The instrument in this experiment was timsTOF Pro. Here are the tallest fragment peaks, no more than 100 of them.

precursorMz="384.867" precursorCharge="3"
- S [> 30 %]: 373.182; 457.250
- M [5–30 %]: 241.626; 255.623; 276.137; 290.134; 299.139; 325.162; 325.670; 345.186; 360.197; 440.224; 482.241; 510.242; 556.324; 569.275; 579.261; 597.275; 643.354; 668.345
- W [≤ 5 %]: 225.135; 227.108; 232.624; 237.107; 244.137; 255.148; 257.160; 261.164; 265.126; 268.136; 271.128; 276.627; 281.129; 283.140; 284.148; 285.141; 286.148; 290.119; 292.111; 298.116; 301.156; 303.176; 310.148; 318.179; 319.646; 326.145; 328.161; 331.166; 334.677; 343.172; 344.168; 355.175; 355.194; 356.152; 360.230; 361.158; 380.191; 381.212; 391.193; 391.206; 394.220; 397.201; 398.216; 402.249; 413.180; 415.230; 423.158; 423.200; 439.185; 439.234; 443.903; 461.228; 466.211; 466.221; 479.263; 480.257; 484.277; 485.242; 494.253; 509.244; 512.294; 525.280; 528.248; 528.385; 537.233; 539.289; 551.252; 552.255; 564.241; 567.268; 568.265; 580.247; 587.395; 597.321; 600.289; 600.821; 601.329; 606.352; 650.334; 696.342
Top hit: RSEHSVPGQR (confidence 0.99)
Mods: none
Chemical formula: C46H77N19O16
Explained intensity: 69%
Backbone bonds with an ion: 7 of 9
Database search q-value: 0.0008
From protein: Vicilin-like (LOC101510695, A0A1S2Y087)
Taxon: Cicer arietinum
Cleavage: one end was not made by the enzyme
Annotated peaks:
244.14  b2
255.62  b4²⁺
283.14  internal PGQ
286.15  y2-NH3
290.13  b5-H2O²⁺
299.14  b5²⁺
303.18  y2
343.17  y3-NH3
345.19  a3
355.18  b3-H2O
356.15  b3-NH3
360.20  y3
373.18  b3
397.20  b7²⁺
440.22  y4-NH3
457.25  y4
510.24  b4
539.29  y5-NH3
556.32  y5
569.28  a5
579.26  b5-H2O
580.25  b5-NH3
597.28  b5
643.35  y6
668.35  a6
696.34  b6